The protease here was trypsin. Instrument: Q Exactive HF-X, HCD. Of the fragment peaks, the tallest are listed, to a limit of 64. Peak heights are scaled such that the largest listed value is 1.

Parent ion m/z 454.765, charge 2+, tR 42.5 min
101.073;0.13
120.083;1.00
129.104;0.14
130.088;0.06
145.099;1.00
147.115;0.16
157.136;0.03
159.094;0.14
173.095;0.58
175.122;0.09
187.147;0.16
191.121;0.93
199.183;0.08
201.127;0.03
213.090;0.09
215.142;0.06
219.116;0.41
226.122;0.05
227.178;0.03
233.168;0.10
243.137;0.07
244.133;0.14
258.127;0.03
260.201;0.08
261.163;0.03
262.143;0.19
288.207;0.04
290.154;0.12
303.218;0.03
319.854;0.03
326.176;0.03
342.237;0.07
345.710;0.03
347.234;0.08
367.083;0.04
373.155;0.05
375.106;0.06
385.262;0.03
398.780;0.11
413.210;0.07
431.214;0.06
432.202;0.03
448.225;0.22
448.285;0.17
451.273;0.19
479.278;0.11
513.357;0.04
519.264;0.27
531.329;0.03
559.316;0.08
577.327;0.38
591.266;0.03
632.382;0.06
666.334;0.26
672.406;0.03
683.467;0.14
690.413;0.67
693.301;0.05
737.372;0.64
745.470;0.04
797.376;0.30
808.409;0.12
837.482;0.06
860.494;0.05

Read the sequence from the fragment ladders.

Precursor: m/z 454.765; charge: 2+; neutral mass: 907.515 Da.

y-ion series, C-terminus onward, starting at 19.018 (water plus a proton):
y1 147.115: +128.097 = K
y2 260.201: +113.086 = L/I
y3 347.234: +87.033 = S
y4 448.285: +101.051 = T
y5 577.327: +129.042 = E
y6 690.413: +113.086 = L/I
y7 837.482: +147.069 = F
Gap between the last y ion and the whole peptide (MH+): 71.04 = A

Answer: the peptide is AFIETSLK, with calculated mass 907.501 Da. Caveat: nothing in these steps tells L from I.

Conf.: high, 99%
Assigned peaks:
147.115 → y1
260.201 → y2
347.234 → y3
448.285 → y4
577.327 → y5
690.413 → y6
345.710 → y6++
837.482 → y7
219.116 → b2
129.104 → y1-H2O
130.088 → y1-NH3
559.316 → y5-H2O
672.406 → y6-H2O
191.121 → a2
120.083 → imm(F)
Looks chimeric with: EEFPDLTVEKR (3+, m/z 454.91): y1 175.122, y2 303.218, y4 531.329, y5 632.382, y6 745.470, y7 860.494